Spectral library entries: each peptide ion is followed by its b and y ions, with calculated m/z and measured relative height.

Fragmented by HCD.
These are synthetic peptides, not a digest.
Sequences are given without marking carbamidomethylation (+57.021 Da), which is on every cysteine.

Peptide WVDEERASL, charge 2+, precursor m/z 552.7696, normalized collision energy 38
m/z=132.10, I=5 y1 / m/z=219.13, I=4 y2 / m/z=286.15, I=4 b2 / m/z=446.27, I=10 y4
m/z=530.22, I=6 b4 / m/z=575.31, I=24 y5 / m/z=704.36, I=36 y6 / m/z=815.37, I=1 b6
m/z=819.38, I=100 y7 / m/z=918.45, I=45 y8 / m/z=973.44, I=4 b8

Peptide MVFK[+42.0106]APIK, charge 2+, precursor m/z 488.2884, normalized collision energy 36
m/z=147.11, I=26 y1 / m/z=231.12, I=19 b2 / m/z=260.20, I=10 y2 / m/z=357.25, I=100 y3
m/z=373.23, I=6 y6++ / m/z=428.29, I=49 y4 / m/z=598.39, I=22 y5 / m/z=619.33, I=2 b5
m/z=745.46, I=50 y6 / m/z=844.53, I=11 y7

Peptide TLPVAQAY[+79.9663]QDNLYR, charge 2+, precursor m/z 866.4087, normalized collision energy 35
m/z=175.12, I=38 y1 / m/z=215.14, I=27 b2 / m/z=312.19, I=7 b3 / m/z=338.18, I=19 y2
m/z=451.27, I=6 y3 / m/z=565.31, I=62 y4 / m/z=680.34, I=18 y5 / m/z=759.34, I=9 y12++
m/z=808.39, I=21 y6 / m/z=1051.42, I=39 y7 / m/z=1122.46, I=76 y8 / m/z=1321.56, I=100 y10
m/z=1420.63, I=19 y11 / m/z=1517.68, I=18 y12

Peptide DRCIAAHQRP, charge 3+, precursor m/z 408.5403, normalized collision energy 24
m/z=116.07, I=14 y1 / m/z=216.59, I=3 b3++ / m/z=269.15, I=84 y4++ / m/z=272.14, I=6 b2
m/z=272.17, I=10 y2 / m/z=304.67, I=23 y5++ / m/z=308.65, I=18 b5++ / m/z=340.19, I=12 y6++
m/z=400.23, I=100 y3 / m/z=412.70, I=23 b7++ / m/z=432.17, I=25 b3 / m/z=476.74, I=11 y8++
m/z=537.29, I=75 y4 / m/z=545.25, I=45 b4 / m/z=554.78, I=8 b9++ / m/z=608.33, I=49 y5
m/z=616.29, I=45 b5 / m/z=679.36, I=14 y6 / m/z=687.32, I=78 b6

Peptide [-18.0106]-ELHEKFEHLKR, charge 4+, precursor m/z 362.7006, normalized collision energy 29
m/z=175.12, I=53 y1 / m/z=208.65, I=42 y3++ / m/z=225.12, I=6 b2 / m/z=277.18, I=54 y4++
m/z=303.21, I=100 y2 / m/z=319.86, I=6 y7+++ / m/z=341.70, I=26 y5++ / m/z=344.83, I=12 b8+++
m/z=362.18, I=92 b3 / m/z=362.87, I=16 y8+++ / m/z=383.70, I=6 b6++ / m/z=408.56, I=99 y9+++
m/z=415.24, I=82 y6++ / m/z=416.30, I=82 y3 / m/z=425.23, I=6 b10+++ / m/z=446.25, I=6 y10+++
m/z=448.22, I=6 b7++ / m/z=479.29, I=10 y7++ / m/z=491.22, I=19 b4 / m/z=516.75, I=37 b8++
m/z=543.81, I=6 y8++ / m/z=553.36, I=24 y4 / m/z=619.32, I=4 b5 / m/z=682.40, I=8 y5
m/z=766.39, I=3 b6 / m/z=829.47, I=4 y6 / m/z=895.43, I=4 b7

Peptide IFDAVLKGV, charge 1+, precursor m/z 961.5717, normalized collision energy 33
m/z=261.16, I=19 b2 / m/z=303.20, I=50 y3 / m/z=376.19, I=95 b3 / m/z=416.29, I=26 y4
m/z=447.22, I=100 b4 / m/z=515.36, I=4 y5 / m/z=546.29, I=49 b5 / m/z=586.39, I=5 y6
m/z=659.38, I=6 b6 / m/z=701.42, I=2 y7 / m/z=787.47, I=1 b7 / m/z=844.49, I=10 b8

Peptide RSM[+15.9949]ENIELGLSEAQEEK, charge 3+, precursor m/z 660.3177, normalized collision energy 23
m/z=147.11, I=14 y1 / m/z=276.16, I=11 y2 / m/z=317.63, I=14 b5++ / m/z=374.18, I=17 b6++
m/z=405.20, I=14 y3 / m/z=410.69, I=8 y7++ / m/z=438.70, I=29 b7++ / m/z=467.23, I=9 y8++
m/z=495.24, I=31 b8++ / m/z=495.74, I=15 y9++ / m/z=523.75, I=59 b9++ / m/z=533.26, I=14 y4
m/z=552.28, I=20 y10++ / m/z=580.29, I=28 b10++ / m/z=604.29, I=52 y5 / m/z=623.81, I=23 b11++
m/z=634.26, I=16 b5 / m/z=723.85, I=9 b13++ / m/z=733.34, I=31 y6 / m/z=747.35, I=31 b6
m/z=820.37, I=100 y7 / m/z=876.39, I=73 b7 / m/z=933.45, I=20 y8 / m/z=989.47, I=18 b8
m/z=990.47, I=83 y9 / m/z=1046.49, I=60 b9 / m/z=1103.56, I=22 y10 / m/z=1159.58, I=4 b10
m/z=1232.60, I=5 y11